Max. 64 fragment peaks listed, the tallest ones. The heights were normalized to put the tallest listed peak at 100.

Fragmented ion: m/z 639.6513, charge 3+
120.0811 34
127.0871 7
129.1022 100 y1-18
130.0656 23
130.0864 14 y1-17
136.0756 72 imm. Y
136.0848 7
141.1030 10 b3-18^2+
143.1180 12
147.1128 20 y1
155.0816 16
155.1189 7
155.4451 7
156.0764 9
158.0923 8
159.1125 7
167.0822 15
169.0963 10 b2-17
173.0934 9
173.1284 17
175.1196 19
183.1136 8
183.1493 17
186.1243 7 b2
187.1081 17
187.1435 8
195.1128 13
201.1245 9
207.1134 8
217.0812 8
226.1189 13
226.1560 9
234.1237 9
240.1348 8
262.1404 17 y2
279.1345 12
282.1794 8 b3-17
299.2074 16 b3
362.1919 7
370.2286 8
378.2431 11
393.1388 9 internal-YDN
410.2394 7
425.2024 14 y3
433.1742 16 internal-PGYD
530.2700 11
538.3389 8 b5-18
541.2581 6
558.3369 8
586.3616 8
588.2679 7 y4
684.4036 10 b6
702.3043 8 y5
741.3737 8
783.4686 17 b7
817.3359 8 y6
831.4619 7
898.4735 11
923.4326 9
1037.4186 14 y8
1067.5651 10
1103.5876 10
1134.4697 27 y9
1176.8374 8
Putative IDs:
  KGLKEQVPGYDNYYDK	firm, 99%
Mods: none
Formula: C87H129N21O28
Precursor error: +0.2 ppm
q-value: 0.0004
Measured neutral mass: 1915.932 Da

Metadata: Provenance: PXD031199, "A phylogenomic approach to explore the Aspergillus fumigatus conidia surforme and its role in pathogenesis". Sample conditions: material: conidial surface peptides (trypsin shaving); medium: potato dextrose agar. Protease for the digest: trypsin. Instrument | Q Exactive HF.